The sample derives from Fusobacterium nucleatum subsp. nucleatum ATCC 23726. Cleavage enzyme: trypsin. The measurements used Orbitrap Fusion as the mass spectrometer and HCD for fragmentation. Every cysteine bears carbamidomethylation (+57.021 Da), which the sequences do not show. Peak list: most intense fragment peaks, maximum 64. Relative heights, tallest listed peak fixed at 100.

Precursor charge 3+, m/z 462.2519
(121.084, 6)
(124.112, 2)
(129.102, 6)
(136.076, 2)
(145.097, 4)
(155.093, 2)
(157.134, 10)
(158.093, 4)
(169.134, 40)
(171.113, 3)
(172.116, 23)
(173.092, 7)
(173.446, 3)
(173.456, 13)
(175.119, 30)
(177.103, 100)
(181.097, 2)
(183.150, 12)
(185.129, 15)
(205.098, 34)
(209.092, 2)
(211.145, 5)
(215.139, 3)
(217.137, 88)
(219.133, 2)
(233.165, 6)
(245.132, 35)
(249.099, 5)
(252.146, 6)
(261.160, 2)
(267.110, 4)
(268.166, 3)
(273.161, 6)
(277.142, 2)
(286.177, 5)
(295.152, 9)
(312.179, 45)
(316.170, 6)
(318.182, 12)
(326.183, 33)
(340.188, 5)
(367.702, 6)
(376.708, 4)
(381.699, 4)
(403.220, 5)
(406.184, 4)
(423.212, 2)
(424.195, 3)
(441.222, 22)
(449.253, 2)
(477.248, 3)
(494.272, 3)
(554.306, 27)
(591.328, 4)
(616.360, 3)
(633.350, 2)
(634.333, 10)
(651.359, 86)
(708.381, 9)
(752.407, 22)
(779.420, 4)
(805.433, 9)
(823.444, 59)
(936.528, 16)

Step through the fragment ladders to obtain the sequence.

A neutral mass of 1383.734 Da follows from the precursor at m/z 462.2519 with charge 3+.

Reading from the C-terminal end, the y series starts at water plus a proton (19.018):
y1 175.119: +156.101 = R
y2 312.179: +137.060 = H
y3 441.222: +129.043 = E
y4 554.306: +113.084 = L/I
y5 651.359: +97.053 = P
y6 752.407: +101.048 = T
y7 823.444: +71.037 = A
y8 936.528: +113.084 = L/I
Between the last y ion and the whole peptide (MH+): 448.21 = a stretch that the mass alone does not identify

Reading from the N-terminal end, the b series starts at a proton (1.007):
b2 205.098: +204.091 = possibly F + G
b3 318.182: +113.084 = L/I
b? 633.350: +315.168 = a stretch that the mass alone does not identify

Between the cleavages of b 318.182 and y 936.528, by the precursor mass: 131.04 = M

Reading, N- to C-terminus: [gap 204.091]LMLATPLEHR (unresolved stretches are given as masses). I and L are not distinguished.

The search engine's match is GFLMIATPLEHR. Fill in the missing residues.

The gap of 204.091 is GF, calculated 204.090.
The whole peptide comes to 1383.733 Da, against 1383.734 measured.

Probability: 99%
Fragment matches: a2 177.10, LM-CO internal 217.14, y5 651.36, y7 823.44, y2 312.18, LM internal 245.13, b2 205.10, y5(2+) 326.18, y1 175.12, y4 554.31, y3 441.22, y6 752.41, y8 936.53, IA internal 185.13, PL-CO internal 183.15, b3 318.18, IA-CO internal 157.13, y5-NH3 634.33, y7-H2O 805.43, y2-NH3 295.15, AT internal 173.09, MIA internal 316.17, y6-H2O(2+) 367.70, FL-CO internal 233.17, PL internal 211.15, PLE internal 340.19, y7-H2O(2+) 403.22, IAT internal 286.18, EH-H2O internal 249.10, y6(2+) 376.71, y1-NH3 158.09, AT-CO internal 145.10, EH internal 267.11, IAT-H2O internal 268.17, y3-NH3 424.20, PLEH internal 477.25, y3-H2O 423.21, FL internal 261.16, b6 633.35